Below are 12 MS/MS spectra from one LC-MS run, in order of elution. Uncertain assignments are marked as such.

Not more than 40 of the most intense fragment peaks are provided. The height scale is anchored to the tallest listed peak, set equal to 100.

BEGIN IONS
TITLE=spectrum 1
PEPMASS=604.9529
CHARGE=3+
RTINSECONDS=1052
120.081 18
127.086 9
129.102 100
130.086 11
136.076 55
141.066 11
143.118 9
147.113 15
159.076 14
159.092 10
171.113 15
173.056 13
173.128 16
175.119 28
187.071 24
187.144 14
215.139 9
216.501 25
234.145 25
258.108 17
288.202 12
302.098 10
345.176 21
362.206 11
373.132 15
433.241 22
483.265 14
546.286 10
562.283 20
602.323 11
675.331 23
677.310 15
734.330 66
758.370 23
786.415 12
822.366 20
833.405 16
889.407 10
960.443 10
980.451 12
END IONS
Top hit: IGMGQKDSYVGDEAQSK (99%)
PTMs: none | Chemical formula: C75H121N21O29S | Error: +0.5 ppm | Bond coverage: 9 of 16 | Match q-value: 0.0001 | Neutral mass: 1811.837 Da | Specificity: one end was not made by the enzyme
Fragment matches: {"y1-H2O": 129.10, "y7": 734.33, "immonium Y": 136.08, "y2": 234.15, "y4": 433.24, "y3-NH3": 345.18, "y5": 562.28, "y8": 833.41, "y6": 677.31, "y1": 147.11, "b2": 171.11, "b9": 980.45, "y3": 362.21, "y1-NH3": 130.09, "GDE internal": 302.10, "a2": 143.12}

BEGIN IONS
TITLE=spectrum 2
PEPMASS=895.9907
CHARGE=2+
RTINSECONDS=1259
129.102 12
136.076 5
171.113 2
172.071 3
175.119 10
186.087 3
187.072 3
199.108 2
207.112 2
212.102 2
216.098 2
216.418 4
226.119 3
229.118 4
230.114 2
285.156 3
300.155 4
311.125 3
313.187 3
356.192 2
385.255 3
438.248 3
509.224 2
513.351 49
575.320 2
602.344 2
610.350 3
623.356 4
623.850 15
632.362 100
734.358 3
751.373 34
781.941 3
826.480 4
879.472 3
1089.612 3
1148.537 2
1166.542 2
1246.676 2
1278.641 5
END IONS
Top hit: IDAIDPPSRPTDKPLR (90%)
PTMs: none | Chemical formula: C78H131N23O25 | Error: -1.0 ppm | Bond coverage: 7 of 15 | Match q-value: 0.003 | Neutral mass: 1789.967 Da | Specificity: one end was not made by the enzyme
Fragment matches: {"y11^2": 632.36, "y4": 513.35, "y11-NH3^2": 623.85, "y1": 175.12, "b12": 1278.64, "y11-H2O^2": 623.36, "b2": 229.12, "y7": 826.48, "b3": 300.16, "y14^2": 781.94, "y3": 385.26, "PPSR internal": 438.25, "DA internal": 187.07, "PT-CO internal": 171.11, "PT internal": 199.11, "y10-NH3^2": 575.32}

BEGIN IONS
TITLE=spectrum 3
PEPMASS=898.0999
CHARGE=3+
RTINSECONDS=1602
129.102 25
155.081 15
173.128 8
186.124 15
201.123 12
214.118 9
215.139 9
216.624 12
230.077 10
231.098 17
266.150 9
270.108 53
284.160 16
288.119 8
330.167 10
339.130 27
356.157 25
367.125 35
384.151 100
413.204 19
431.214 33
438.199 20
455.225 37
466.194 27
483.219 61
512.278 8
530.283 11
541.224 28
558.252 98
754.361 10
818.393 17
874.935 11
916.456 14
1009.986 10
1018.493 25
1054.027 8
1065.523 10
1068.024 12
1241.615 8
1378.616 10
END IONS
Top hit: VTTEVKSVEMHHEQLTEGVPGDNVG (90%)
PTMs: none | Chemical formula: C113H182N32O42S | Error: -1.2 ppm | Bond coverage: 9 of 24 | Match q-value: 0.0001 | Neutral mass: 2691.278 Da | Specificity: one end was not made by the enzyme
Fragment matches: {"PGDN internal": 384.15, "y6": 558.25, "PGDNV internal": 483.22, "PGD internal": 270.11, "b4": 431.21, "y6-NH3": 541.22, "b18^2": 1018.49, "b4-H2O": 413.20, "b14^2": 818.39, "b3-H2O": 284.16, "b16-H2O^2": 916.46, "b19^2": 1068.02, "b2": 201.12, "b15^2": 874.94, "b5": 530.28, "b18-NH3^2": 1009.99, "b13^2": 754.36, "TEV internal": 330.17, "TEG internal": 288.12, "a2": 173.13, "b11": 1241.62}

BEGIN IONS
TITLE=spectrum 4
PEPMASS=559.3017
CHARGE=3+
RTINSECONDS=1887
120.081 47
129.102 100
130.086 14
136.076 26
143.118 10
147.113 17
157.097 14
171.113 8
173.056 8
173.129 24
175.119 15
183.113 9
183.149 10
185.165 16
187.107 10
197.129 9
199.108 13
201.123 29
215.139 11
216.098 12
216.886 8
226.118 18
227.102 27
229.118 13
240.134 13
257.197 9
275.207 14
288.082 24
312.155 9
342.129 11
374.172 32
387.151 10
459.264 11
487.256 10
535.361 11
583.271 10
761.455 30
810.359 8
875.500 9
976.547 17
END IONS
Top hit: VGDDLTVTNPEFIKK (99%)
PTMs: none | Chemical formula: C75H122N18O25 | Error: +0.2 ppm | Bond coverage: 8 of 14 | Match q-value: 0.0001 | Neutral mass: 1674.883 Da | Specificity: one end was not made by the enzyme
Fragment matches: {"a2": 129.10, "immonium F": 120.08, "PEF internal": 374.17, "y6": 761.46, "TV internal": 201.12, "PE internal": 227.10, "TV-CO internal": 173.13, "GDD internal": 288.08, "y8": 976.55, "y1": 147.11, "y1-NH3": 130.09, "y2": 275.21, "b2": 157.10, "PE-CO internal": 199.11, "DL internal": 229.12, "TN internal": 216.10, "y4": 535.36, "LT internal": 215.14, "b6-H2O": 583.27, "PEFI internal": 487.26, "b4": 387.15, "TV-H2O internal": 183.11, "y7": 875.50, "LT-H2O internal": 197.13, "y2-H2O": 257.20, "GD internal": 173.06}

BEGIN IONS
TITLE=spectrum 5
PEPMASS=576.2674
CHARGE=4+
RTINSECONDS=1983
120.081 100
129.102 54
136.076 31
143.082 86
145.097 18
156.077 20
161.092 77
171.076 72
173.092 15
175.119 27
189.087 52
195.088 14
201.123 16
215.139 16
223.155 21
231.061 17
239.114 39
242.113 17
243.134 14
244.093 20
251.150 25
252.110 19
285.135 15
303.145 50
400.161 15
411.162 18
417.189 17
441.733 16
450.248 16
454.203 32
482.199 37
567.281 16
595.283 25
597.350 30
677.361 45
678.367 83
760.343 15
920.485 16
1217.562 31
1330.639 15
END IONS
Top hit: STAGDTHLGGEDFDNRLVNHF (90%)
PTMs: none | Chemical formula: C98H144N30O35 | Error: -0.2 ppm | Bond coverage: 5 of 20 | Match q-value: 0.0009 | Neutral mass: 2301.040 Da | Specificity: one end was not made by the enzyme
Fragment matches: {"immonium F": 120.08, "a2": 161.09, "b2-H2O": 171.08, "b2": 189.09, "y2": 303.15, "AGD internal": 244.09, "GDTH internal": 411.16, "b3-H2O": 242.11, "y3": 417.19, "y7^2": 450.25, "y7-NH3^2": 441.73, "y13^2": 760.34, "y3-NH3": 400.16, "y2-H2O": 285.14}

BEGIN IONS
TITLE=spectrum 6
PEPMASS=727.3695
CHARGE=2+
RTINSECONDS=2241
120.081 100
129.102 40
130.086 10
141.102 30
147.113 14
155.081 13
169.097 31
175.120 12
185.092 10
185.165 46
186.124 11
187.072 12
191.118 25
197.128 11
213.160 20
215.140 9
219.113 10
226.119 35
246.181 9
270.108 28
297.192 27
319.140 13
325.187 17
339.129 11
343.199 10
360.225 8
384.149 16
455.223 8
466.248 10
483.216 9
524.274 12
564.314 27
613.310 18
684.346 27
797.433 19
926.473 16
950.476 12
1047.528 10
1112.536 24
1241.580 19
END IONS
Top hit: VLEGEELAFYQR (99%)
PTMs: none | Chemical formula: C66H100N16O21 | Error: -0.3 ppm | Bond coverage: 7 of 11 | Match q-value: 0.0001 | Neutral mass: 1452.724 Da | Specificity: one end was not made by the enzyme
Fragment matches: {"immonium F": 120.08, "a2": 185.17, "y5": 684.35, "AF-CO internal": 191.12, "y9": 1112.54, "b2": 213.16, "y6": 797.43, "y10": 1241.58, "y4": 613.31, "y7": 926.47, "y1": 175.12, "EG internal": 187.07, "AF internal": 219.11, "y7-NH3^2": 455.22}

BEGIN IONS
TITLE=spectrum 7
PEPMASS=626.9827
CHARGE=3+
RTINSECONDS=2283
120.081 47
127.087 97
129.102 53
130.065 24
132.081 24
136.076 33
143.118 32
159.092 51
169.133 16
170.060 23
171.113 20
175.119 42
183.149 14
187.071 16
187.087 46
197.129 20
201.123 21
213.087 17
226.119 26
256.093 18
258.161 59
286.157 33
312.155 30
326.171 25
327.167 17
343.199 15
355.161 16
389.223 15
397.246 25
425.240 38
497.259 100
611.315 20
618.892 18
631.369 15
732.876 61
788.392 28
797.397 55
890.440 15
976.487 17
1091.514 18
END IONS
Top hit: VWEGSVLDSEEGIRFR (90%)
PTMs: none | Chemical formula: C83H127N23O27 | Error: -0.5 ppm | Bond coverage: 7 of 15 | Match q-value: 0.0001 | Neutral mass: 1877.926 Da | Specificity: one end was not made by the enzyme
Fragment matches: {"y8^2": 497.26, "y13^2": 732.88, "a2": 258.16, "y14^2": 797.40, "immonium W": 159.09, "immonium F": 120.08, "y1": 175.12, "b2": 286.16, "GI-CO internal": 143.12, "y14-H2O^2": 788.39, "y10^2": 611.32, "GI internal": 171.11, "y9-NH3": 1091.51, "y8-NH3": 976.49, "EG internal": 187.07, "y15^2": 890.44, "y5-NH3": 631.37, "y6^2": 389.22}

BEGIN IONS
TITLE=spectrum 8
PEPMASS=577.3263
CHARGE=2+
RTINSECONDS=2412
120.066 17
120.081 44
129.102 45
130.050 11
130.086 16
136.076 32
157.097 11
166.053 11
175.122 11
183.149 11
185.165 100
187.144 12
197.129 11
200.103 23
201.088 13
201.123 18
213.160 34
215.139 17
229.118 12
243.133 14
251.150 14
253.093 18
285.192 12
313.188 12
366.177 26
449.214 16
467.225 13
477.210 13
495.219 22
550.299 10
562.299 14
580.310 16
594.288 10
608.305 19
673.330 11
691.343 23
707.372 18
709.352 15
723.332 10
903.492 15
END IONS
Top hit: IVELDHLTIT (55%)
Neutral mass: 1152.638 Da
Fragment matches: {"a2": 185.17, "b2": 213.16, "LDH internal": 366.18, "ELDH internal": 495.22, "b6": 707.37, "y1": 120.07, "y2-H2O": 215.14, "b8-H2O": 903.49, "DHLT internal": 467.23}

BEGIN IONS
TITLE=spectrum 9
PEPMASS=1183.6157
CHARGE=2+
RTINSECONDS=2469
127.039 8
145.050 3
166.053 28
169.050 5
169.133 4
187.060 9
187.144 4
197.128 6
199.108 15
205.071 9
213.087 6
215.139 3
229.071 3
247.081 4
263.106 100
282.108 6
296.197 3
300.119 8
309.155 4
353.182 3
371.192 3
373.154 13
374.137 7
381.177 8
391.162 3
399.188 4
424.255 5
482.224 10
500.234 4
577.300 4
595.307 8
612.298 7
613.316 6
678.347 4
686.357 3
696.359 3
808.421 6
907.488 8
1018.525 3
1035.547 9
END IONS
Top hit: TLPDSVTIIEPKEEQPVVQPM(+15.99) (70%) / TLPDSVTIIEPKEEQPVVQP(+15.99)M (5%)
The doubt is over which residue is modified.
Neutral mass: 2365.217 Da
Fragment matches, taking the likeliest candidate: {"y2": 263.11, "y1": 166.05, "y2-CH4SO": 199.11, "y3-H2O": 373.15, "b6-H2O": 595.31, "PDS internal": 300.12, "y3-NH3": 374.14, "PKEEQ internal": 612.30, "PDS-H2O internal": 282.11, "PD internal": 213.09, "b2-H2O": 197.13, "b6": 613.32, "QPVV internal": 424.26, "PDSV internal": 399.19, "a2": 187.14, "PDSVT internal": 500.23, "b2": 215.14, "PVV internal": 296.20, "b7-H2O": 696.36, "y6": 686.36, "y3": 391.16}

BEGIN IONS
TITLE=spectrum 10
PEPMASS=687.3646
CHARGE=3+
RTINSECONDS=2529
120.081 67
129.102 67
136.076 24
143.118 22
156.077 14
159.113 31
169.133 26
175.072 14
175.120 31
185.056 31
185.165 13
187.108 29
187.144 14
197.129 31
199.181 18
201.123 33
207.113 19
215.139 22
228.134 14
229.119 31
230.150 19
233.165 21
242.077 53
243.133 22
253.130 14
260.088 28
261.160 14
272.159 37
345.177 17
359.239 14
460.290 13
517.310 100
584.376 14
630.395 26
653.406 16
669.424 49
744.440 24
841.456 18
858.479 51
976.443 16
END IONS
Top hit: DSGIGMTKADLINNLGTIAR (90%)
PTMs: none | Chemical formula: C86H150N26O30S | Error: -0.6 ppm | Bond coverage: 9 of 19 | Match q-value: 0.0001 | Neutral mass: 2059.072 Da | Specificity: one end was not made by the enzyme
Fragment matches: {"y5": 517.31, "b3-H2O": 242.08, "y8": 858.48, "LGT internal": 272.16, "y1": 175.12, "b2-H2O": 185.06, "b3": 260.09, "y6": 630.40, "y7": 744.44, "y8-NH3": 841.46, "b10": 976.44, "GIG internal": 228.13, "a2": 175.07, "y3": 359.24, "y4": 460.29}

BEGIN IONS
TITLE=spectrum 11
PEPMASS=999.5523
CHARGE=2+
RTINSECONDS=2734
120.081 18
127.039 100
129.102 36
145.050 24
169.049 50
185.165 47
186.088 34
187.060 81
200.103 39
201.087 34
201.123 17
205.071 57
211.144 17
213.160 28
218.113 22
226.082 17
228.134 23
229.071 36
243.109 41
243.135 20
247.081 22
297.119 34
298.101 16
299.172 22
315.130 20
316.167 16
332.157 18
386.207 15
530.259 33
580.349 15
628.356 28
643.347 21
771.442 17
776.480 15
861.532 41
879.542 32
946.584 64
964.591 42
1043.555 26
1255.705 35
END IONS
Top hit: LVGGASLKPAFVDIINANQA (60%)
Neutral mass: 1997.090 Da
Fragment matches: {"a2": 185.17, "y2-H2O": 200.10, "b13": 1255.71, "y2-NH3": 201.09, "GGA internal": 186.09, "PAFVD internal": 530.26, "b2": 213.16, "b13^2": 628.36, "y2": 218.11, "INA internal": 299.17, "PAFVDI internal": 643.35, "y3-NH3": 315.13, "immonium F": 120.08, "y3": 332.16, "PAF internal": 316.17, "b7-H2O": 580.35}

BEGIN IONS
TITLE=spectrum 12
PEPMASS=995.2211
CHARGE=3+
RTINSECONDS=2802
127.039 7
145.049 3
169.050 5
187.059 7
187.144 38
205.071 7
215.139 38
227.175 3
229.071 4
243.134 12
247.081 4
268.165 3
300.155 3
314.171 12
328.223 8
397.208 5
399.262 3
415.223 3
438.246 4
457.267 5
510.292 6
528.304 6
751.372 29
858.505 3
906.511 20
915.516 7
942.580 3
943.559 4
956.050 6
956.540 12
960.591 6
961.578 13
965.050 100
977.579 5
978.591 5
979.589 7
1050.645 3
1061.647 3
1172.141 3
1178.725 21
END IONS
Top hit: TLLEAIDAIDPPSRPTDKPLRLPLQDV (90%)
PTMs: none | Chemical formula: C133H223N35O42 | Error: +0.8 ppm | Bond coverage: 7 of 26 | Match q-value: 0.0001 | Neutral mass: 2982.641 Da | Specificity: one end was not made by the enzyme
Fragment matches: {"y17^2": 965.05, "b2": 215.14, "a2": 187.14, "y10": 1178.73, "LE internal": 243.13, "LEA internal": 314.17, "y17-NH3^2": 956.54, "b3": 328.22, "b5-H2O": 510.29, "b5": 528.30, "y17-H2O^2": 956.05, "AIDP internal": 397.21, "b4": 457.27, "PPSR internal": 438.25, "AID internal": 300.16, "y21^2": 1172.14, "LL internal": 227.18}

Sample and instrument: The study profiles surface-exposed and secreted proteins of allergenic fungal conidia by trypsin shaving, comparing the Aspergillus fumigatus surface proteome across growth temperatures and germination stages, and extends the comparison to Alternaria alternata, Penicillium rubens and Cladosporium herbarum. Experimental condition: organism: Alternaria alternata; material: resting conidia. enzyme=trypsin. Analysis was carried out on Q Exactive.